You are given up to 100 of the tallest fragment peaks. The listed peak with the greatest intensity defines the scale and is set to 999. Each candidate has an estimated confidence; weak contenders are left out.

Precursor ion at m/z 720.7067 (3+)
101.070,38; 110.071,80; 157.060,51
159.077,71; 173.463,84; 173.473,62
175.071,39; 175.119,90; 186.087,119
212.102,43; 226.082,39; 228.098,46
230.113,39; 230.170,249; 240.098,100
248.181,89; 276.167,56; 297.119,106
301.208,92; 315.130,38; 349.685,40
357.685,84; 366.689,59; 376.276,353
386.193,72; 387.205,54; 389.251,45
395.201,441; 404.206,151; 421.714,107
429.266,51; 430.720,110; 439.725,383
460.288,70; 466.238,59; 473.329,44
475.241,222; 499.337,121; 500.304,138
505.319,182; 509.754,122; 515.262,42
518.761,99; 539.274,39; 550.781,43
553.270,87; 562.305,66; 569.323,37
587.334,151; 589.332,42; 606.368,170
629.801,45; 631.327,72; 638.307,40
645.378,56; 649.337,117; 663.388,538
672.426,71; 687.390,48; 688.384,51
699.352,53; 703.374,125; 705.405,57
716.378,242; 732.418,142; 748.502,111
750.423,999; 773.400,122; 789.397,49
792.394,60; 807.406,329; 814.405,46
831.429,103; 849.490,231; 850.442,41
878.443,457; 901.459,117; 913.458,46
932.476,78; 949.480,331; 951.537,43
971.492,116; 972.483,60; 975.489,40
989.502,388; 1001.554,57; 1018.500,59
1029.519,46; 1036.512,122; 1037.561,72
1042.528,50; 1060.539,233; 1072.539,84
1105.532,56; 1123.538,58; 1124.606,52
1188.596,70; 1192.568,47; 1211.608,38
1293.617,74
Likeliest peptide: [+229.1629]-ASSSSTGAASSSTVSGTEK[+229.1629], 0.99
Molecular formula: C81[13C]8H152N22[15N]2O37; Calculated mass: 2159.0959 Da; Precursor error: +1.1 ppm; Intensity explained: 43%; Backbone bonds with an ion: 14 of 18; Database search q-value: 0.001; Protein match: Ribosome biogenesis protein SLX9 (CTHT_0055990, G0SC55); Protein positions: 168-186; Neutral mass: 2159.098 Da; Residues whose order the peaks leave open: T6-G7, S12-T13
Peaks accounted for: 157.060 (SS-H2O internal), 159.077 (TG internal), 175.071 (SS internal), 212.102 (TGA-H2O internal), 230.113 (TGA internal), 230.170 (tag ion), 301.208 (b1), 376.276 (y1), 505.319 (y2), 562.305 (b4), 606.368 (y3), 631.327 (b5-H2O), 645.378 (y4-H2O), 649.337 (b5), 663.388 (y4), 750.423 (y5), 789.397 (b7-H2O), 807.406 (b7), 849.490 (y6), 850.442 (a8), 878.443 (b8), 949.480 (b9), 1018.500 (b10-H2O), 1036.512 (b10), 1037.561 (y8), 1105.532 (b11-H2O), 1123.538 (b11), 1124.606 (y9), 1192.568 (b12-H2O), 1293.617 (b13-H2O)

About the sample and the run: Taxon: Thermochaetoides thermophila. The sample: strain: CGMCC 3.17990; material: mycelium; medium: CCM medium; time: 3 days growth; temperature: 30, 50 and 55 °C mixed in one TMT set; fraction: 1. Proteolysis was carried out with trypsin. Spectra were recorded on Q Exactive Plus using HCD fragmentation.